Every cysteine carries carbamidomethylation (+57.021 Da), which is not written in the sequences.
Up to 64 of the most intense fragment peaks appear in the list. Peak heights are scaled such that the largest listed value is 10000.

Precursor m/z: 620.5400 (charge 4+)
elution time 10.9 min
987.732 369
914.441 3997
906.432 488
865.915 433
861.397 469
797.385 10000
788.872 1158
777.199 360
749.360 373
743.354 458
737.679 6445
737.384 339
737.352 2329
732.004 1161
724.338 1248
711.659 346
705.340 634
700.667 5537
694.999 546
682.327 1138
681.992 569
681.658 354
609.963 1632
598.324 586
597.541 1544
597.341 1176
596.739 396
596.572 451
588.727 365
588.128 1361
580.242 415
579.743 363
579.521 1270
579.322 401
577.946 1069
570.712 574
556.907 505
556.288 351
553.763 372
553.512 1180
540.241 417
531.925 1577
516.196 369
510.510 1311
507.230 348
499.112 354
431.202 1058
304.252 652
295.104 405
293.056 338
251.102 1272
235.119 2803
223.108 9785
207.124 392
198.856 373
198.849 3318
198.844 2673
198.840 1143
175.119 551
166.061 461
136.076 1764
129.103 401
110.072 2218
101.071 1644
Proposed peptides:
1) SYQGGSAPHPSGRPTHHGYSQNR via the M+1 peak (80%)
2) SYQ[Deamidated]GGSAPHPSGRPTHHGYSQNR (5%)
A deamidated peptide is hard to tell from a heavier isotope of the unmodified one.
Source protein: CBP80/20-dependent translation initiation factor (CTIF, O43310); Location: 226-248; Protein's organism: Homo sapiens; Precursor neutral mass: 2478.131 Da (M+1 peak)
Fragment annotation for the leading candidate:
987.732 369 (?)
914.441 3997 (y(16)++)
906.432 488 (?)
865.915 433 (y(15)++)
861.397 469 (y(7)+)
797.385 10000 (y(14)++)
788.872 1158 (y(14)-NH3++)
777.199 360 (?)
749.360 373 (?)
743.354 458 (y(21)+++)
737.679 6445 (?)
737.384 339 (?)
737.352 2329 (?)
732.004 1161 (?)
724.338 1248 (y(6)+)
711.659 346 (?)
705.340 634 (y(12)++)
700.667 5537 (y(20)+++)
694.999 546 (?)
682.327 1138 (y(19)+++ 13C2)
681.992 569 (y(19)+++ 13C)
681.658 354 (y(19)+++)
609.963 1632 (y(16)+++)
598.324 586 (?)
597.541 1544 (?)
597.341 1176 (?)
596.739 396 (?)
596.572 451 (?)
588.727 365 (?)
588.128 1361 (?)
580.242 415 (b(6)+)
579.743 363 (?)
579.521 1270 (?)
579.322 401 (?)
577.946 1069 (?)
570.712 574 (?)
556.907 505 (?)
556.288 351 (?)
553.763 372 (?)
553.512 1180 (?)
540.241 417 (?)
531.925 1577 (y(14)+++)
516.196 369 (?)
510.510 1311 (?)
507.230 348 (?)
499.112 354 (?)
431.202 1058 (y(7)++)
304.252 652 (?)
295.104 405 (?)
293.056 338 (?)
251.102 1272 (b(2)+)
235.119 2803 (internal PH)
223.108 9785 (a(2)+)
207.124 392 (internal PH-CO)
198.856 373 (?)
198.849 3318 (?)
198.844 2673 (?)
198.840 1143 (?)
175.119 551 (y(1)+)
166.061 461 (?)
136.076 1764 (immonium Y)
129.103 401 (?)
110.072 2218 (immonium H)
101.071 1644 (immonium Q)

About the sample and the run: The sample is from Homo sapiens. Cleaved with trypsin. MS2 fragmentation method: HCD.